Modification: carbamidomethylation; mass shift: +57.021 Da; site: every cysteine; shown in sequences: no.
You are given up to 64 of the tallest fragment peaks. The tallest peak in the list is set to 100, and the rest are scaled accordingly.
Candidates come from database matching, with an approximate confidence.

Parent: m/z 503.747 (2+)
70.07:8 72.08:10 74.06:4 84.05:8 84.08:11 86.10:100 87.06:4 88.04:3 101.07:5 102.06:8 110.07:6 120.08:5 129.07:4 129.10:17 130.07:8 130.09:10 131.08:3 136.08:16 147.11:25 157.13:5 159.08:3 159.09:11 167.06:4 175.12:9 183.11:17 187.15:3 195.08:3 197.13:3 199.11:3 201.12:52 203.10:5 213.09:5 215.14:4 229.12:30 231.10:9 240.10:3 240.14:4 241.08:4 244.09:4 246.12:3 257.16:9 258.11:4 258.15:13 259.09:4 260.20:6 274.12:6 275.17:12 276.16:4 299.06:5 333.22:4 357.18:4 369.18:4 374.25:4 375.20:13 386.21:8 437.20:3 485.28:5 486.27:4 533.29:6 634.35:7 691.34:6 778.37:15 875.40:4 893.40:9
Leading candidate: LDSWTEQK, confident
Theoretical neutral mass: 1005.4767 Da | Observed mass: 1005.479 Da | Residues the ladder does not order: W4-E6
Fragment assignments: 147.11 [y1 +K]; 275.17 [y2 +Q]; 691.34 [y5 +WTE]; 778.37 [y6 +S]; 893.40 [y7 +D]; 229.12 [b2 +LD]; 129.10 [y1-H2O]; 130.09 [y1-NH3]; 257.16 [y2-H2O]; 258.15 [y2-NH3]; 386.21 [y3-H2O]; 201.12 [a2]; 203.10 [int. TE-CO]; 213.09 [int. TE-H2O]; 231.10 [int. TE]; 240.10 [int. EQ-H2O]; 246.12 [int. SW-CO]; 258.11 [int. EQ]; 274.12 [int. SW]; 74.06 [immonium T]; 84.05 [immonium E-H2O]; 84.08 [immonium K-NH3]; 86.10 [immonium L/I]; 88.04 [immonium D]; 101.07 [immonium Q]; 102.06 [immonium E]; 159.09 [immonium W]

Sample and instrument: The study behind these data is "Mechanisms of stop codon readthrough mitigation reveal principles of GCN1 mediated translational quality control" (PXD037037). Organisms in this study: Caenorhabditis elegans and Homo sapiens. Proteins were proteolysed with trypsin. Recorded with HCD fragmentation (instrument: Q Exactive HF).